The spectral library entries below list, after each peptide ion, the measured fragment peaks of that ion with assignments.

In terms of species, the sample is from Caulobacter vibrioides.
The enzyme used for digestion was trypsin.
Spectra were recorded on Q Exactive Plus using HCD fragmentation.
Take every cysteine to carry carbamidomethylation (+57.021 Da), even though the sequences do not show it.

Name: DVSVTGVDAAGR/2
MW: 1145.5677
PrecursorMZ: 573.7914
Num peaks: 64
84.045 5
84.081 5
86.097 16
88.040 3 a1
89.072 2
101.072 3
102.055 2
110.072 7
112.087 1 imm(R-17)
117.102 1
127.087 4
129.103 6
130.086 1
136.076 4
141.102 1
142.086 2
143.118 1
147.113 3
157.134 1
158.092 2 y1-17
159.077 3 int. TG
159.113 22
169.097 5
172.108 2
173.128 1 int. VT-28
175.119 11 y1
183.077 1
185.128 1
187.108 100 a2
187.143 15
193.098 1
200.104 5 int. AAG
201.123 2 int. VT
215.082 1
215.102 39 b2
215.139 4
232.140 4 y2
258.146 2 int. VTG
268.165 1
270.144 3 int. SVT-18
271.140 2
279.135 1
284.124 49 b3-18
288.154 6 int. SVT
302.135 15 b3
303.177 3 y3
327.165 1
343.208 3
355.197 3
373.171 1 int. TGVD
374.169 1
374.214 25 y4
383.193 9 b4-18
385.171 1
457.737 2 y10-18(2+)
489.242 16 y5
588.312 7 y6
645.331 34 y7
702.344 2
729.349 1 y8-17
746.378 71 y8
845.445 10 y9
867.417 3
932.478 31 y10
Conf.: 0.99

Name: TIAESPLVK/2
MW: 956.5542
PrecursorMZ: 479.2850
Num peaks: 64
66.901 3
66.905 5
70.066 33 imm(P)
72.082 4 imm(V)
74.061 8 a1
84.045 4 imm(E-18)
84.081 10 imm(K-17)
86.097 74 imm(L/I)
101.071 13
102.055 2 imm(E)
104.053 7
110.072 13
120.081 9
129.102 20 y1-18
130.086 3 y1-17
131.081 3
136.075 3
141.102 7
142.123 4
143.118 4
147.113 6 y1
157.133 2 int. IA-28
158.092 2
159.076 3
169.097 10
169.133 3
175.072 2
175.090 3
175.119 7
185.092 2 int. SP
185.128 3 int. IA
187.144 100 a2
199.180 17
203.066 4
204.134 2
211.119 2
211.143 3 int. PL
215.139 15 b2
227.175 3
239.113 5
246.181 4 y2
256.128 3
298.176 3 int. SPL
309.659 3
310.212 3 int. PLV
317.192 2
327.177 12
332.229 3
377.701 6
388.229 8
441.170 2
456.317 9 y4
498.258 4
516.288 13
525.265 5
525.774 3
543.350 7 y5
597.319 3
647.334 2
653.346 3
672.392 4 y6
734.367 4
743.429 25 y7
881.434 3
Conf.: 0.99

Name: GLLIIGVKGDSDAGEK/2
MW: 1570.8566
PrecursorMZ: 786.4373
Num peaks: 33
120.081 3
129.102 19 y1-18
130.086 5 y1-17
143.118 5 a2
147.113 14 y1
171.113 21 b2
199.181 5 int. LL-28
214.154 4
227.175 4 int. LL
239.176 13
261.970 3
276.157 4 y2
284.197 100 b3
333.178 4 y3
369.285 12 a4
397.281 30 b4
404.213 20 y4
417.953 4
425.240 6
426.248 4
531.754 6 y11(2+)
537.081 5
553.369 4
588.297 15 y12(2+)
606.277 13 y6
644.843 5 y13(2+)
701.880 7
778.323 25 y8
906.415 12 y9
907.422 13 y9 13C
1062.507 58 y11
1175.594 38 y12
1288.683 4 y13
Conf.: 0.99

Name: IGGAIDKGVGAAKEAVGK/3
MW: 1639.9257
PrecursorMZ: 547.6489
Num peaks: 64
120.081 40
129.066 88
129.103 66 y1-18
130.086 16 y1-17
141.066 9
141.102 27
143.118 7 a2
147.076 18
147.112 24 y1
157.134 9
169.097 28
171.113 28 b2
175.119 24
185.164 17
186.088 23 int. GGA
187.071 27
204.134 28 y2
207.112 6
212.103 20
218.151 10
219.115 8
223.071 8
228.134 21 b3
235.108 8
240.097 32
244.130 7
256.129 8
258.107 33
271.177 20 a4
287.135 8
288.202 27
299.172 16 b4
303.204 7 y3
374.240 7 y4
414.196 7
433.243 9
461.898 7
462.237 9
490.260 10
490.948 6 y16(3+)
509.954 21 y17(3+)
520.295 8
557.830 9 y12(2+)
561.297 29
599.316 8
608.303 21
615.342 19 y13(2+)
644.355 10
671.884 8 y14(2+)
676.368 7
692.008 10
692.344 34
698.375 7
708.369 50
735.913 29 y16(2+)
763.400 19
764.427 100 y17(2+)
779.408 40
830.470 24 y9
910.462 18
965.474 6
981.502 10
986.560 27 y11
1229.703 9 y13
Conf.: 0.99

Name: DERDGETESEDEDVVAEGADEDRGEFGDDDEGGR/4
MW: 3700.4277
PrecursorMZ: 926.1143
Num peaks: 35
289.163 8 y3
360.105 17 int. DED
418.205 27 y4
533.236 8 y5
576.177 18
648.260 9 y6
655.275 9 y12(2+)
702.268 21 b6
754.268 20 b13(2+)
777.306 16 y14(2+)
786.285 7 b7-17
794.799 7 b14-18(2+)
803.319 9 b7
804.310 8
834.828 5 y15(2+)
870.350 5 y16(2+)
870.841 5
898.852 84 y17(2+)
932.359 33 b8
954.863 10 y18-17(2+)
963.375 37 y18(2+)
998.888 100 y19(2+)
1019.398 9 b9
1048.430 97 y20(2+)
1097.948 18 y21(2+)
1148.443 16 b10
1155.462 9 y22(2+)
1155.979 10
1220.499 7
1263.456 7 b11
1392.512 6 b12
1393.506 6 b12 13C
1507.536 33 b13
1508.518 28
1607.588 17
Conf.: 0.99